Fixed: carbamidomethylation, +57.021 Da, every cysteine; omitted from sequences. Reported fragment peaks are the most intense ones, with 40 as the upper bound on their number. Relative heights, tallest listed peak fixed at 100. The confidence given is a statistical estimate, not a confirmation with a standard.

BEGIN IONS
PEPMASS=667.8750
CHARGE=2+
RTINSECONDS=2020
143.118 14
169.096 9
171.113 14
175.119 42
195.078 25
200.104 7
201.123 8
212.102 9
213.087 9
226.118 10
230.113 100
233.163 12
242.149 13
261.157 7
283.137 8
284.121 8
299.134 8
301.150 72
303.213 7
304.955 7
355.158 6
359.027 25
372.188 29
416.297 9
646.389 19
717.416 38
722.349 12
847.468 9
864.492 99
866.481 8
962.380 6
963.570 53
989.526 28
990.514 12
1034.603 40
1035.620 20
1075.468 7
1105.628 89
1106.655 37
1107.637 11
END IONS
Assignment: TQAAVFATELKR 0.99
Modified residues: none
Formula: C59H99N17O18
Bond coverage: 9 of 11
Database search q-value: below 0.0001
Protein match: DNA-binding transcriptional activator DevR/DosR (devR, P9WMF9)
Location: 198-209
Taxon: Mycobacterium tuberculosis
Precursor neutral mass: 1333.735 Da
Residues the ladder does not order: T1-Q2, T8-E9
Interpreted peaks:
175.119 y1
303.213 y2
416.297 y3
646.389 y5
717.416 y6
864.492 y7
963.570 y8
1034.603 y9
1105.628 y10
230.113 b2
301.150 b3
372.188 b4
847.468 y7-NH3
212.102 b2-H2O
213.087 b2-NH3
283.137 b3-H2O
284.121 b3-NH3
355.158 b4-NH3
143.118 int. AV-CO
171.113 int. AV
200.104 int. QA
242.149 int. AAV

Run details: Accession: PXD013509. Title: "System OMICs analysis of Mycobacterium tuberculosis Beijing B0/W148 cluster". Sample organism: Mycobacterium tuberculosis. Enzyme: trypsin. The mass spectrometer was Q Exactive.